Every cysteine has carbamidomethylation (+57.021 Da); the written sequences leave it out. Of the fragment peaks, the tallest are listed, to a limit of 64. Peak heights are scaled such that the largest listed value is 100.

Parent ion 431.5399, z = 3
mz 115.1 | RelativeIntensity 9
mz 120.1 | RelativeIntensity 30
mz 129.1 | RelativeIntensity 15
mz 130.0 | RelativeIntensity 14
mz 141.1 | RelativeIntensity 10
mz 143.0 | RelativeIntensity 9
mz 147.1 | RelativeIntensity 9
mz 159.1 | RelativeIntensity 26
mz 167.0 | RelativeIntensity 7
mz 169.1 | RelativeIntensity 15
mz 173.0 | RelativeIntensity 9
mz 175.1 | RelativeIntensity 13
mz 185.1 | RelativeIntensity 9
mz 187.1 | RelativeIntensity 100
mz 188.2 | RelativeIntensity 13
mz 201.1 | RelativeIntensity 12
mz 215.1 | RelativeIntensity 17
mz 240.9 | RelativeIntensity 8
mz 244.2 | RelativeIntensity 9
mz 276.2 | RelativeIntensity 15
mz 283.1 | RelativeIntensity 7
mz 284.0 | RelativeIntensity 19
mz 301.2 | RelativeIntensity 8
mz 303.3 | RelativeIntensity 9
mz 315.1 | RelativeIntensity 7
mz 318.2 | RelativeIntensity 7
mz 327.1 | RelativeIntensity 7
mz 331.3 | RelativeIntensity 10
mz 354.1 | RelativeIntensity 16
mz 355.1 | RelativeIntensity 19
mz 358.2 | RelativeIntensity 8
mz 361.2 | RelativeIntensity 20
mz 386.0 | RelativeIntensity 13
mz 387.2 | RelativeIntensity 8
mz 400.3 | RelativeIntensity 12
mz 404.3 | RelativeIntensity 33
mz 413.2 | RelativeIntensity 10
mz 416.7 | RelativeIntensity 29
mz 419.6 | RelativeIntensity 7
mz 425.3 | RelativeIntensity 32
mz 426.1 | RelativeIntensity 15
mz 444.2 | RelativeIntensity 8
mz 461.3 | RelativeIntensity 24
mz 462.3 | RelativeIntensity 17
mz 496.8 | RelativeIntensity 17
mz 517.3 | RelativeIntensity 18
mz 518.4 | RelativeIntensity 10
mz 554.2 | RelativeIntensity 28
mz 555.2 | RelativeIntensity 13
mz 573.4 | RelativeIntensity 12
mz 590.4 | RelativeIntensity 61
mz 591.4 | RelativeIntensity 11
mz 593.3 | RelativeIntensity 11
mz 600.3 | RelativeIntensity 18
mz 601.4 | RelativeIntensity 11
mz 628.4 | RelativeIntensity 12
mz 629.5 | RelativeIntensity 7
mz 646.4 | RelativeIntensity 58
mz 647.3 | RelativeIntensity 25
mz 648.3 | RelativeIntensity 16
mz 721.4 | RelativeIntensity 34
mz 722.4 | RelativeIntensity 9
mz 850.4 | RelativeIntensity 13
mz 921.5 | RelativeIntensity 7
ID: QGDAAEMWTRK
ID confidence: firm, 99%
Could also be: none
Elemental formula: C54H85N17O18S
Calculated mass: 1291.5979 Da
Precursor mass error: -0.0 ppm
Protein match: DUF305 domain-containing protein (HKX05_16210, A0A7Y7QZ88)
Position in protein: 66-76
Measured neutral mass: 1291.598 Da
Stretches of unproven order: Q1-D3
Fragment annotation:
590.4: y4+
721.4: y5+
404.3: y3+
554.2: y9++ or b6-H2O+
159.1: imm. W
461.3: y7++
361.2: y5++
355.1: b4-NH3+
496.8: y8++
354.1: b4-H2O+
169.1: b2-NH3+
129.1: y1-H2O+
850.4: y6+
591.4: y4+ M+1
722.4: y5+ M+1
303.3: y2+
147.1: y1+
301.2: b3+
283.1: b3-H2O+
921.5: y7+

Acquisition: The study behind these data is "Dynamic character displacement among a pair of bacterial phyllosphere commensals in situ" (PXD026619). Species listed for the study: Rhizobium sp. Leaf68 and Sphingomonas sp. Leaf257. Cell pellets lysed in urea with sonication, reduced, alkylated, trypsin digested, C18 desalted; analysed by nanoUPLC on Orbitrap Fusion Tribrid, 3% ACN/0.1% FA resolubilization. The sample was digested using trypsin. Instrument: Orbitrap Fusion, HCD. Fragment m/z values are accurate only to about 0.5.